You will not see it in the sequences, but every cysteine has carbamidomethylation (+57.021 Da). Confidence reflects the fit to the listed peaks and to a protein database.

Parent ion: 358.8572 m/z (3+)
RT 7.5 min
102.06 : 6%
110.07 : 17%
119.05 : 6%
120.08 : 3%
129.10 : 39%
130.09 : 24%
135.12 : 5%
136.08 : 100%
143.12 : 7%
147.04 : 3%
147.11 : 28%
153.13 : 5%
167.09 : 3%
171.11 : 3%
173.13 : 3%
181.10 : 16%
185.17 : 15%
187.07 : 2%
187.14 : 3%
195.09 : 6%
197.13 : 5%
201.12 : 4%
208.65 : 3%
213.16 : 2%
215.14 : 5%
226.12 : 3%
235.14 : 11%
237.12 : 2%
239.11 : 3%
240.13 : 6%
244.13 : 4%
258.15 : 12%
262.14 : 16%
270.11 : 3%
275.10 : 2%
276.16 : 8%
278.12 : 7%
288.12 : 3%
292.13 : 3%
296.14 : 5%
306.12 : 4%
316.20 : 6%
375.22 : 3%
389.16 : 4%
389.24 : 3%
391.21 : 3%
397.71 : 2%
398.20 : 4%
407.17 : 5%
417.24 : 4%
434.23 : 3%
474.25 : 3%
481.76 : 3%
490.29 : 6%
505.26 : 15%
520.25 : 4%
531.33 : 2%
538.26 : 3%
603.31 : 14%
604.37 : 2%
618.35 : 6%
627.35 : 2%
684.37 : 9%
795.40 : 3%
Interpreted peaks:
147.11	y1 +K
276.16	y2 +E
389.24	y3 +L
490.29	y4 +T
627.35	y5 +H
684.37	y6 +G
129.10	y1-H2O
130.09	y1-NH3
258.15	y2-H2O
795.40	y7-NH3
397.71	y7-H2O^2+
398.20	y7-NH3^2+
235.14	a2
167.09	internal GH-CO
187.14	internal TL-CO
195.09	internal GH
197.13	internal TL-H2O
215.14	internal TL
239.11	internal HT
278.12	internal GHT-H2O
292.13	internal YQ
296.14	internal GHT
102.06	immonium E
110.07	immonium H
136.08	immonium Y
Matches:
#1 VYQGHTLEK (0.99)
Molecular formula: C48H75N13O15
Calculated mass: 1073.5506 Da
Share of listed intensity explained: 61%
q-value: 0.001
Protein's organism: Mus musculus

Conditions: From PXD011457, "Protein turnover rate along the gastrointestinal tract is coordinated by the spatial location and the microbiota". Material from Mus musculus was analysed. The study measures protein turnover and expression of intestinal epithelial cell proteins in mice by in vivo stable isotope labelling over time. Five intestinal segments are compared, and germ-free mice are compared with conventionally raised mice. Sample conditions: fraction: SAX fraction pH 3. Cleaved with trypsin. Method used for fragmentation: HCD.